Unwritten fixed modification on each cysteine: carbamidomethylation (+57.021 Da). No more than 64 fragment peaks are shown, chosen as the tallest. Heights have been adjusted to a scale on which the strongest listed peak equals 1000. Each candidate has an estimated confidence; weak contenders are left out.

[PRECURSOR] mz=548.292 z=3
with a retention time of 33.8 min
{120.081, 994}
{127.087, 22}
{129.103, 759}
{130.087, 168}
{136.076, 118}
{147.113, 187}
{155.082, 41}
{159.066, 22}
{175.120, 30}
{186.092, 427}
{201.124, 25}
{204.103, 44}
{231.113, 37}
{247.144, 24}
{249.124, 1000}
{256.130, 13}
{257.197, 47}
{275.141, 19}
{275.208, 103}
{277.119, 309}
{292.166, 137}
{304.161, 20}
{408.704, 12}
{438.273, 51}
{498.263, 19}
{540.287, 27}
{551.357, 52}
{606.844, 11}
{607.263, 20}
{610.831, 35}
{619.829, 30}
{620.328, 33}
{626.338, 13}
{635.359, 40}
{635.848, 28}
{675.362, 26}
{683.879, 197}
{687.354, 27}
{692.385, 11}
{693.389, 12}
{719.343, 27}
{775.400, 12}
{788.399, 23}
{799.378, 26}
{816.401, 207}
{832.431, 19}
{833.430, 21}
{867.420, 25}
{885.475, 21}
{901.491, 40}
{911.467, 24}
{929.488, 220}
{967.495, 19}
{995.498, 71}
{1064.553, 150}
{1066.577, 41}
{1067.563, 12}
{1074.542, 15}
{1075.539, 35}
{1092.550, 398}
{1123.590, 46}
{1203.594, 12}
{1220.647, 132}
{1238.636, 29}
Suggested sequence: FEPGTQRFELYKK
Conf.: 99%
Cleavages seen: 8 of 12
Species: Homo sapiens
Residues the ladder does not order: F1-E2, T5-R7, F8-E9
Peak assignments: 147.113 (y1 +K); 275.208 (y2 +K); 438.273 (y3 +Y); 551.357 (y4 +L); 606.844 (y9²⁺); 635.359 (y10²⁺ +G); 683.879 (y11²⁺ +P); 277.119 (b2 +FE); 816.401 (b7); 408.704 (b7²⁺); 129.103 (y1-H2O); 130.087 (y1-NH3); 257.197 (y2-H2O); 675.362 (y11-NH3²⁺); 799.378 (b7-NH3); 249.124 (a2); 127.087 (int. PG-CO); 155.082 (int. PG); 256.130 (int. PGT); 292.166 (int. YK); 540.287 (int. PGTQR); 687.354 (int. PGTQRF); 120.081 (immonium F); 136.076 (immonium Y)

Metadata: The origin of the sample is Homo sapiens. Protease for the digest: trypsin. Fragmentation technique: HCD.